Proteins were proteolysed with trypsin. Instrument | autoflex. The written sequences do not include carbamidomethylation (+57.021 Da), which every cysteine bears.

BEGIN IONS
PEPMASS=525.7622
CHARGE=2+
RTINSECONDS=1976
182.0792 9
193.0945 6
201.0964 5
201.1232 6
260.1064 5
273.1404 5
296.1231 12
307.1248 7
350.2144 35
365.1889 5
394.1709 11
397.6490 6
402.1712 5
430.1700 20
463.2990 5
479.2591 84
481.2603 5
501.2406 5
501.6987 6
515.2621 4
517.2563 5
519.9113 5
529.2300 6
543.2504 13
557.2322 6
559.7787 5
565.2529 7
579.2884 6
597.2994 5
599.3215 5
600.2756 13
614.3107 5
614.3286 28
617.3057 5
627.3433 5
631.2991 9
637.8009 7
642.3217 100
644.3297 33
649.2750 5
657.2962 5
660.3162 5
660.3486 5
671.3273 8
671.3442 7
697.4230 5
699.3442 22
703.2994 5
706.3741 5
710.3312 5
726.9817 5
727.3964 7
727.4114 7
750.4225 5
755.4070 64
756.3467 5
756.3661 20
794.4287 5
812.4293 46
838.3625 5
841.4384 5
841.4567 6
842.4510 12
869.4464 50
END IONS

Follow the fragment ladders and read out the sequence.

The precursor at m/z 525.7622, charge 2+, has a neutral mass of 1049.510 Da.

y ladder from the C-terminus, baseline water + proton = 19.018:
y1 182.0792: +163.0614 = Y
y 296.1231: +114.0439 = perhaps N, or G + G
y 838.3625: +542.2394 = a stretch of undetermined residues
Last y ion to whole peptide (MH+): 212.15 = a gap that may be L/I + V (this step gives no order)

Stepping through the b ions from the N-terminus, beginning from a proton (1.007):
b 350.2144: +349.2071 = a stretch of undetermined residues
b 479.2591: +129.0447 = E
b 642.3217: +163.0626 = Y
b 755.4070: +113.0853 = L/I
b 812.4293: +57.0223 = G
b 869.4464: +57.0171 = G
From the last b ion to the whole peptide (MH+, less water): 163.06 = Y

From b 350.2144, y 838.3625 and the neutral mass: 137.05 = H

Together the steps give [gap 212.15]HEYLGGY, with each open stretch written as its mass. Mass does not tell L from I, so L stands for either.

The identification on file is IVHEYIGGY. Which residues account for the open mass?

IV weighs 212.152, for the gap of 212.15.
Peptide mass: 1049.518 Da (calculated).

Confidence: 0.99
Identified fragments: [(182.08, "y_1"), (296.12, "y_3"), (350.21, "b_3"), (430.17, "int HEY"), (479.26, "b_4"), (517.26, "parent-NH3²⁺"), (543.25, "int HEYI"), (614.33, "a_5"), (642.32, "b_5"), (727.41, "a_6"), (755.41, "b_6"), (812.43, "b_7"), (838.36, "y_7"), (841.46, "a_8"), (869.45, "b_8")]